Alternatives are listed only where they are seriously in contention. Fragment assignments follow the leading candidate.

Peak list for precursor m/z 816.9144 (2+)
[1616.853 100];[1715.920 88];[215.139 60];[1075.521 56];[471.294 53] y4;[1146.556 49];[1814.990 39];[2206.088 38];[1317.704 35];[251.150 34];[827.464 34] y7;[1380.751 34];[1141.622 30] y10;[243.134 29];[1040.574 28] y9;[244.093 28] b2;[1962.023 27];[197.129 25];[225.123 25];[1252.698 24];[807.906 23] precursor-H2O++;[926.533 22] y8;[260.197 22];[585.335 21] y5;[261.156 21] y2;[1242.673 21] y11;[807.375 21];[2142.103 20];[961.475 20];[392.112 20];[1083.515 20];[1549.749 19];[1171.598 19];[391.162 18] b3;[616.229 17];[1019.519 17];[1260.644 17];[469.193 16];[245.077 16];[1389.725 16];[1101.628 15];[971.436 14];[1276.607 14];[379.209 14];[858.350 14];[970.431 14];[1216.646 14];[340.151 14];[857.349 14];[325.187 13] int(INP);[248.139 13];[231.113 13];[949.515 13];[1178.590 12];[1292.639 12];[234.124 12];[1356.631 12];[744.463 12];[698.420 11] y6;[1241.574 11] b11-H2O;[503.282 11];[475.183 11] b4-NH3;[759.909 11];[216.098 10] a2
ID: QDFTTNVEINPINK
Posterior probability: 0.99
PTMs: none
Chemical formula: C71H113N19O25
Monoisotopic mass: 1631.8155 Da
Intensity explained: 23%
Backbone bonds with an ion: 10 of 13
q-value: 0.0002
Protein: NET1-associated nuclear protein 1 (NAN1, Q02931)
Protein's organism: Saccharomyces cerevisiae
Order not fixed by the main ion series: Q1-D2, P11-I12, N13-K14

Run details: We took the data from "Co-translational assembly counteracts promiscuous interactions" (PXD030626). Derived from Saccharomyces cerevisiae. Experimental condition: material: affinity pull-down eluate. Proteins were proteolysed with trypsin. Spectrometer: Orbitrap Fusion Lumos. Charge deconvolution was applied to those fragments whose charge was readable.